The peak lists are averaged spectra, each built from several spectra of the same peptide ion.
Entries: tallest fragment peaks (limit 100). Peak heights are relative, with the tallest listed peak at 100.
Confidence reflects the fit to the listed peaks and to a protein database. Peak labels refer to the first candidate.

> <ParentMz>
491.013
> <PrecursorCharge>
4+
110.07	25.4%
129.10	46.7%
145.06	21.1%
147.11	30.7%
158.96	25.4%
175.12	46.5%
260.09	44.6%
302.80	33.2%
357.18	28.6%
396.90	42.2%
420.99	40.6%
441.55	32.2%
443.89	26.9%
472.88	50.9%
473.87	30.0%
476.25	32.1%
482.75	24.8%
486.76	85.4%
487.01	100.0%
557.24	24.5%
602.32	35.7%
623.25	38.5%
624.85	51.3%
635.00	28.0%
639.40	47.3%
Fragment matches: prec-NH3++++ M+1 = 487.01, prec-NH3++++ = 486.76, y11++ = 624.85, y6 = 639.40, y1 = 175.12, y17+++ = 602.32, b12+++ = 441.55, b7++ = 357.18, b6 = 557.24
Top hit: RGGGNDRPQNNRPAAKPR (0.90)
Theoretical neutral mass: 1960.0212 Da | Explained intensity: 45%

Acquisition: The biological material was derived from Escherichia coli. Dissociation method: HCD.